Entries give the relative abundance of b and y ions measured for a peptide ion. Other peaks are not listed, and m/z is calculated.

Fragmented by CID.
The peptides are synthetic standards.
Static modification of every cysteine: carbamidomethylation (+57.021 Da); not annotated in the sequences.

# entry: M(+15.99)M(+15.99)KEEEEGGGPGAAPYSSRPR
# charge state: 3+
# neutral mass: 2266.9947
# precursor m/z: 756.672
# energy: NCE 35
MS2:
272.172 / 4 y2
295.078 / 6 b2
341.133 / 1 b5++
383.204 / 2 y6++
423.173 / 9 b3
431.730 / 16 y7++
467.249 / 12 y8++
470.175 / 3 b7++
498.686 / 3 b8++
502.767 / 3 y9++
515.305 / 2 y4
527.197 / 5 b9++
531.278 / 2 y10++
552.216 / 4 b4
579.804 / 12 y11++
602.337 / 3 y5
604.234 / 3 b11++
608.315 / 9 y12++
632.745 / 1 b12++
636.826 / 13 y13++
665.337 / 52 y14++
668.263 / 7 b13++
681.258 / 7 b5
703.782 / 7 b14++
729.858 / 61 y15++
794.379 / 30 y16++
810.301 / 6 b6
858.900 / 50 y17++
862.453 / 17 y7
877.356 / 2 b17++
923.422 / 100 y18++
933.490 / 5 y8
939.343 / 4 b7
987.469 / 73 y19++
998.922 / 2 b19++
1004.527 / 2 y9
1047.449 / 2 b20++
1053.386 / 2 b9
1061.549 / 5 y10
1110.408 / 2 b10
1335.519 / 2 b13
1406.556 / 2 b14

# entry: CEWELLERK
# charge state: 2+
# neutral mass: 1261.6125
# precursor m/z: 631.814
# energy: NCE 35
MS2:
273.174 / 3 y4++
290.081 / 41 b2
303.214 / 62 y2
432.257 / 33 y3
476.160 / 45 b3
487.277 / 45 y7++
545.341 / 59 y4
551.798 / 12 y8++
558.761 / 24 b8++
605.202 / 34 b4
658.425 / 69 y5
718.286 / 17 b5
787.467 / 60 y6
831.371 / 12 b6
960.413 / 17 b7
973.547 / 100 y7
1102.589 / 3 y8
1116.514 / 24 b8

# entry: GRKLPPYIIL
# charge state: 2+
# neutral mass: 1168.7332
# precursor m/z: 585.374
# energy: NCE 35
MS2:
245.186 / 4 y2
406.742 / 2 b7++
455.309 / 6 b4
463.285 / 50 b8++
519.827 / 100 b9++
521.333 / 1 y4
552.362 / 1 b5
715.439 / 7 y6
812.478 / 5 b7
925.562 / 12 b8